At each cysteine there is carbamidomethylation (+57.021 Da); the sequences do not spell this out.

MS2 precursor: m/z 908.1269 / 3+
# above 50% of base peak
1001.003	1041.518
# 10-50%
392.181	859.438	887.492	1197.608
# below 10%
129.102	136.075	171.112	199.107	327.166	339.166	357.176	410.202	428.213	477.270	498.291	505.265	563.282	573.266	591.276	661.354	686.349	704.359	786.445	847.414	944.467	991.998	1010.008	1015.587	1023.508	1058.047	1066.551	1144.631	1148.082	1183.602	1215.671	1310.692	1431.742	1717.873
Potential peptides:
1. TPSAAYLW[Oxidation]VGTGASEAEKTGAQELLR (confidence 40%)
Fragment matches:
immonium Y	136.075
a2	171.112
b2	199.107
int PSAA	327.166
b4-18	339.166
b4	357.176
b5-18	410.202
b5	428.213
a6	563.282
b6-18	573.266
b6	591.276
b7-18	686.349
b7	704.359
y7	786.445
y17^2+	859.438
y8	887.492
y19-18^2+	1001.003
y19^2+	1010.008
y9	1015.587
y20-17^2+	1058.047
y20^2+	1066.551
y10	1144.631
y21^2+	1148.082
y22^2+	1183.602
y11	1215.671
y13	1431.742
y17	1717.873

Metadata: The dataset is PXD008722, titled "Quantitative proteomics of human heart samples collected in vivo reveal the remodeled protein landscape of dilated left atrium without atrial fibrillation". The sample was sourced from Homo sapiens. The sample: material: right atrium biopsy; clinical group: mitral valve regurgitation; fraction: 9. Proteins were cut into peptides with trypsin. Peptides were fragmented with HCD and the spectra were recorded on Q Exactive.